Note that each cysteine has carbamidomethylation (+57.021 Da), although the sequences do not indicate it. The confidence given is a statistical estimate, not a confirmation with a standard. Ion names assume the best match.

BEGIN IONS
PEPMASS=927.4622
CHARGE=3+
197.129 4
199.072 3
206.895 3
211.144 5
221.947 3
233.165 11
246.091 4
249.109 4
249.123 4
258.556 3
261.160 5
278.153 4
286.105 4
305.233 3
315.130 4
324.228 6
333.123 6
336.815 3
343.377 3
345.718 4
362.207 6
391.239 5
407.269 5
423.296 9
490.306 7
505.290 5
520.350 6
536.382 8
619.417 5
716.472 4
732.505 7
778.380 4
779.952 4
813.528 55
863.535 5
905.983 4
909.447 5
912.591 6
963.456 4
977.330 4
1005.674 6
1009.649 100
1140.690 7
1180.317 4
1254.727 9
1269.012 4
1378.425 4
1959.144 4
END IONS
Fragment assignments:
mz,ion
1009.649,y_9
813.528,y_7
233.165,a_2
1254.727,y_11
423.296,int(VPLI)
536.382,int(PLIVL)
490.306,y_4
1140.690,y_10
333.123,int(SMN)
912.591,y_8
520.350,int(PVPLI)
362.207,b_3
324.228,int(PLI)
407.269,y_7^2
619.417,int(PVPLIV)
211.144,int(PL)
391.239,y_3
261.160,b_2
278.153,y_2
249.123,int(FT)
315.130,int(NAE)
716.472,y_6
197.129,int(PV)
963.456,b_9
246.091,int(MN)
778.380,b_7
Top hit: LFTMDAVNAESESMNMPVPLIVLMK
Confidence: 99%
Next best: nothing close
Modifications: none
Calculated monoisotopic mass: 2779.3669 Da
Error: -0.7 ppm
Share of listed intensity explained: 77%
Backbone bonds with an ion: 13 of 24
Stretches of unproven order: L1-F2, M4-V7, N8-A9, E10-M14, M24-K25

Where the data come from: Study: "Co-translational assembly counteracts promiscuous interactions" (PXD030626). The sample material stems from Saccharomyces cerevisiae. Sample details: material: affinity pull-down eluate. Protein cleavage by trypsin. Analysis was carried out on Orbitrap Fusion Lumos. The peak lists were processed by MaxQuant, which moves fragments of known charge to their 1+ m/z.